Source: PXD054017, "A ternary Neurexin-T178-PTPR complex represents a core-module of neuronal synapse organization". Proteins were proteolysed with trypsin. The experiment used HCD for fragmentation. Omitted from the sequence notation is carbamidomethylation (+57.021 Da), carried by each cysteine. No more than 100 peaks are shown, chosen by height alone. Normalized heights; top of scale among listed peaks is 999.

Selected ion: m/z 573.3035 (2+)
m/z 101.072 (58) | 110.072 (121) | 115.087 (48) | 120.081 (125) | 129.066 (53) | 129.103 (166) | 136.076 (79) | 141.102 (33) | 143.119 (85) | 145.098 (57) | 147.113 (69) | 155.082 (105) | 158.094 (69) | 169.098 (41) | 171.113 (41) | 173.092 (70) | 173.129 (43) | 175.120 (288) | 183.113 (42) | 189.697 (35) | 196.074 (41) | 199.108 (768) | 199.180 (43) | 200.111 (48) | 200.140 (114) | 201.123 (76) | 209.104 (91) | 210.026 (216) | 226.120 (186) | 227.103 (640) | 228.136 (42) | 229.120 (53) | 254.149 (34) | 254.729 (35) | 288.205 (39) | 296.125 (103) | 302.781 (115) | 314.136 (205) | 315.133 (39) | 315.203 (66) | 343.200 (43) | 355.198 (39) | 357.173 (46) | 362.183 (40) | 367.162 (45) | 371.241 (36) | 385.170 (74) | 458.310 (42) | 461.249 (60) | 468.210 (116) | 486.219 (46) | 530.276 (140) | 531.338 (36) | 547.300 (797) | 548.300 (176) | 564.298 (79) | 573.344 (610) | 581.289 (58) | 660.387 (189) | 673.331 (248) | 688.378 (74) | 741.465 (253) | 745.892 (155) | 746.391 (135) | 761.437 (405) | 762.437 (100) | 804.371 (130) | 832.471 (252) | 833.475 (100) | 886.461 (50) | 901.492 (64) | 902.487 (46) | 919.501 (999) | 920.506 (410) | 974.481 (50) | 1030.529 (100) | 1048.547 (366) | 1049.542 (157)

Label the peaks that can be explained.
y1 (175.12), y5 (547.30), y6 (660.39), y7 (761.44), y8 (832.47), y9 (919.50), y10 (1048.55), b2 (227.10), b3 (314.14), b4 (385.17), b5 (486.22), y1-NH3 (158.09), y3-NH3 (362.18), y5-NH3 (530.28), y9-H2O (901.49), y10-H2O (1030.53), b3-H2O (296.13), b4-H2O (367.16), b5-H2O (468.21), b6-H2O (581.29), a2 (199.11), precursor-H2O^2 (564.30), int AG-CO (101.07), int AG (129.07), int PA-CO (141.10), int AT-CO (145.10), int AT-H2O (155.08), int PA (169.10), int AT (173.09), int PAG (226.12), imm(F) (120.08), a2+i (200.11), y5+i (548.30), y7+i (762.44), y8+i (833.48), y9+i (920.51), y10+i (1049.54)

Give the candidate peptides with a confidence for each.
PESATLPAGFR
Reliability: very high
Alternatives: nothing close

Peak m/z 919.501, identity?
m/z 919.501 is due to y9, that is, the last 9 residues (SATLPAGFR), charge 1+.

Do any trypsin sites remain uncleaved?
Count: 0.